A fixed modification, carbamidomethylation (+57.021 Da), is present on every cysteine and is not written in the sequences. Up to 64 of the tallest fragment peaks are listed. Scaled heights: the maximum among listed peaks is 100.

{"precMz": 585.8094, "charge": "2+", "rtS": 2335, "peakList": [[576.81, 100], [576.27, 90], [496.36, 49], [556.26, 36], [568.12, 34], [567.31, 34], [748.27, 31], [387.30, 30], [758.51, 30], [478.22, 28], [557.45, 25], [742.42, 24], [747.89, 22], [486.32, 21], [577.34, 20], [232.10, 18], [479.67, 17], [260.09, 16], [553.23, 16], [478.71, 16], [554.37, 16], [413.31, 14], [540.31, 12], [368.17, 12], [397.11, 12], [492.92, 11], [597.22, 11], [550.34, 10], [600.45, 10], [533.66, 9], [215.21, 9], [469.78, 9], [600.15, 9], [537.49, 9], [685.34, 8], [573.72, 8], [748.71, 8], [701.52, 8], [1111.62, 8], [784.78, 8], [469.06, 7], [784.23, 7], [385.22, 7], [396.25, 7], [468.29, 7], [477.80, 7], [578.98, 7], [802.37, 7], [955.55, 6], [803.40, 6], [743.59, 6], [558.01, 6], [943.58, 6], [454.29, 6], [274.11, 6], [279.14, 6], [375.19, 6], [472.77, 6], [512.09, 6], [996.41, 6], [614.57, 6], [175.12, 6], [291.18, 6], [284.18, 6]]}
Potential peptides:
* GNEQGGAAVLVR | high
Formula: C48H83N17O17
Calculated monoisotopic mass: 1169.6153 Da
Share of listed intensity explained: 27%
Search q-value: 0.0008
Protein: Kinesin motor domain-containing protein (AB1Y20_000718, A0AB34K5L5)
Protein positions: 1503-1514
Protein's organism: Prymnesium parvum
What each peak is: y(1) at 175.12, y(2) at 274.11, b(3)-NH3 at 284.18, y(3) at 387.30, b(5)-NH3 at 469.06, y(4) at 486.32, y(5)-NH3 at 540.31, y(5) at 557.45, precursor-H2O 2+ at 576.81, b(7)-NH3 at 597.22, b(8) at 685.34, y(8) at 742.42, y(8) iso1 at 743.59, b(11) at 996.41

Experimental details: Source species: Prymnesium parvum. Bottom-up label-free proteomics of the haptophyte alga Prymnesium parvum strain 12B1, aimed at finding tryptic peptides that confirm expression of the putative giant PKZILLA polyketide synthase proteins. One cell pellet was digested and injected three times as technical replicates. Protease used: trypsin. The instrument in this experiment was Orbitrap Fusion; ions were fragmented by CID. Low-resolution MS/MS; allow 0.5 m/z on fragment masses.